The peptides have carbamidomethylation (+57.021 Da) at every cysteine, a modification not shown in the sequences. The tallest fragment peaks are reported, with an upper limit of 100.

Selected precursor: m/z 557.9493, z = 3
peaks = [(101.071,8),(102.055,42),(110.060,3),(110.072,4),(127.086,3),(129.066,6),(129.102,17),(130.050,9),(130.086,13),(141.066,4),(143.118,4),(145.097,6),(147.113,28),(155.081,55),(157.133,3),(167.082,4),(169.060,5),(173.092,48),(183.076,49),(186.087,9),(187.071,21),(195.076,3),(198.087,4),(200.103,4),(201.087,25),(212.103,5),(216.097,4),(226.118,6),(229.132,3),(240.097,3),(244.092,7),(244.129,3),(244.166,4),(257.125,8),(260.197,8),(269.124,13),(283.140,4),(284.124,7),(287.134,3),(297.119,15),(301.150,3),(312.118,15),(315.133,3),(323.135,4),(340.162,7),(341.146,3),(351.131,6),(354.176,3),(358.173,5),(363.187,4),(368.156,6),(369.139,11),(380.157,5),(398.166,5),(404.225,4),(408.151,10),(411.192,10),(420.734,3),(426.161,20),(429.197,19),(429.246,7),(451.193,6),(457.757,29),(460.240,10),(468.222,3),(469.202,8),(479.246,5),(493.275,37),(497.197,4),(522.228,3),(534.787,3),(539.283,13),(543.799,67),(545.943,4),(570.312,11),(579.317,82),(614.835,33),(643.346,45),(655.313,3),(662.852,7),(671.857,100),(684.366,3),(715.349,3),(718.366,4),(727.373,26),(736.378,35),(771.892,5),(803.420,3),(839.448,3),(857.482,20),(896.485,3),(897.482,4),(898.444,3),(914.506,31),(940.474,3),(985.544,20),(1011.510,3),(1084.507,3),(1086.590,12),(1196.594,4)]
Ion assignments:
147.113	y1
260.197	y2
857.482	y7
429.246	y7++
914.506	y8
457.757	y8++
985.544	y9
493.275	y9++
1086.590	y10
543.799	y10++
579.317	y11++
614.835	y12++
643.346	y13++
671.857	y14++
736.378	y15++
771.892	y16++
201.087	b2
129.102	y1-H2O
130.086	y1-NH3
420.734	y7-NH3++
897.482	y8-NH3
570.312	y11-H2O++
662.852	y14-H2O++
727.373	y15-H2O++
183.076	b2-H2O
312.118	b3-H2O
369.139	b4-H2O
426.161	b5-H2O
497.197	b6-H2O
102.055	a1
173.092	a2
127.086	internal GP-CO
129.066	internal GA
155.081	internal GP
169.060	internal EG-H2O
186.087	internal GGA
187.071	internal EG
200.103	internal GAA
226.118	internal AGP
244.092	internal EGG
244.129	internal AAT
257.125	internal GGAA
301.150	internal GAAT
315.133	internal AEGG
101.071	Imm-Q
Proposed peptides: {"EAEGGAATAGPSREQLK": "confident, 99%"}
Molecular formula: C68H114N22O27 | Theoretical neutral mass: 1670.8224 Da | Intensity explained: 78% | Protein match: Vacuolar protein sorting-associated protein 18 homolog (VPS18, Q9P253) | Location: 917-933 | Taxon: Homo sapiens | Measured neutral mass: 1670.826 Da | Order not fixed by the main ion series: P11-Q15

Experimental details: Sample: Homo sapiens. The sample: material: colorectal tissue, microdissected cells (FFPE); clinical group: normal mucosa. The peptides result from digestion with trypsin. Dissociation method: HCD.